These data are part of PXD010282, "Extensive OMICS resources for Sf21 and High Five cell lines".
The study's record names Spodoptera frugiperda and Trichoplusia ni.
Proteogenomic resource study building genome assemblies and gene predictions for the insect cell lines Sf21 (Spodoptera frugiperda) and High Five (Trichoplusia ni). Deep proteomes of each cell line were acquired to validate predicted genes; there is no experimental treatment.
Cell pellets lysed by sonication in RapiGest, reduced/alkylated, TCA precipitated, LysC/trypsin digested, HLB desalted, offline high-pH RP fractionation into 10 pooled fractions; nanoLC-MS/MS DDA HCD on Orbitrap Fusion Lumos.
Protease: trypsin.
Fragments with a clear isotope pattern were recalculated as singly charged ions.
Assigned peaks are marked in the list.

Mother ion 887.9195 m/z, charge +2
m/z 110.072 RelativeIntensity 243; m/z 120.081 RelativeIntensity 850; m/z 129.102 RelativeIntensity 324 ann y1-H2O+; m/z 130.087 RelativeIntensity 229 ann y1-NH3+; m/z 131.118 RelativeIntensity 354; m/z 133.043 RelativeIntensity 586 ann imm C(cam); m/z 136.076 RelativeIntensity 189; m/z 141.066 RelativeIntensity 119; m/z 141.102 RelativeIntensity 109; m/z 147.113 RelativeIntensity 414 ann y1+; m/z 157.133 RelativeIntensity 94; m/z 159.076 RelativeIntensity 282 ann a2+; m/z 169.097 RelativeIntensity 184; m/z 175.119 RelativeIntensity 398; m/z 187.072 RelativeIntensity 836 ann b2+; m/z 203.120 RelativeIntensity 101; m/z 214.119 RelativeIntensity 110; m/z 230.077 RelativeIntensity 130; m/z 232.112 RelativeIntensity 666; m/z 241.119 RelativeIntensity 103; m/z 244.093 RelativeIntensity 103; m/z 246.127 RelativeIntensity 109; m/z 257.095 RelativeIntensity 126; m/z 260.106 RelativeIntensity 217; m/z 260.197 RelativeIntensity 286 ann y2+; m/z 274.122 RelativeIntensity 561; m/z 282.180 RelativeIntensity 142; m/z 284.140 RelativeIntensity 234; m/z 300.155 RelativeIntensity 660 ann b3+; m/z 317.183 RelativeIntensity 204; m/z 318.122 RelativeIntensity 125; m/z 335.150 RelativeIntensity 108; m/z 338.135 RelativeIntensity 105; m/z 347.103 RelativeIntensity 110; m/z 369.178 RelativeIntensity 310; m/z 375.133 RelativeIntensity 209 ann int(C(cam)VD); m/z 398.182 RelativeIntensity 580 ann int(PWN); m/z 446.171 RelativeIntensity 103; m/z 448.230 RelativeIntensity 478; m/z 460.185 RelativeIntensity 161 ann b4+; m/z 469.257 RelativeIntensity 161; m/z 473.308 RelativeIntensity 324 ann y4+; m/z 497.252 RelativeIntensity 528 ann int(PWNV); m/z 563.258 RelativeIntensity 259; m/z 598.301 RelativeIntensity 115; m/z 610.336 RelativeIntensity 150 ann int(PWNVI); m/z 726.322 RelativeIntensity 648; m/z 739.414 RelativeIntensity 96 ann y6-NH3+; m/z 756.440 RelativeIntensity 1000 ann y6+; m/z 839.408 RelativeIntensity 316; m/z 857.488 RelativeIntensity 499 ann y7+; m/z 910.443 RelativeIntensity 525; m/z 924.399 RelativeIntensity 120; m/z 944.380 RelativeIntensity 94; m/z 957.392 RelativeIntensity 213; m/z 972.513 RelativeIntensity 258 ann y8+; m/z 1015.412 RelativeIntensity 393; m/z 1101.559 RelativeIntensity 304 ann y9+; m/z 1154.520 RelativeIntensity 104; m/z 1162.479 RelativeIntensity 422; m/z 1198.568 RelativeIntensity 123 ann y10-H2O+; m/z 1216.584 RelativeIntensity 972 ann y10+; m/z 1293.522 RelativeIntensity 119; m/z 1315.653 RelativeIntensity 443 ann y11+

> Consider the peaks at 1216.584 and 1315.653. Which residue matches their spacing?
The residue matching the gap of 99.069 is valine (V), residue mass 99.068.

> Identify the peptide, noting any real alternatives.
GELC(cam)VDEDTPWNVIK
Conf.: confident, 99%

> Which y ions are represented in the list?
y1, y2, y4, y6, y7, y8, y9, y10 and y11.

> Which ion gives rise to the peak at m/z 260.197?
m/z 260.197 = y2+; the last 2 residues (IK), charge 1+.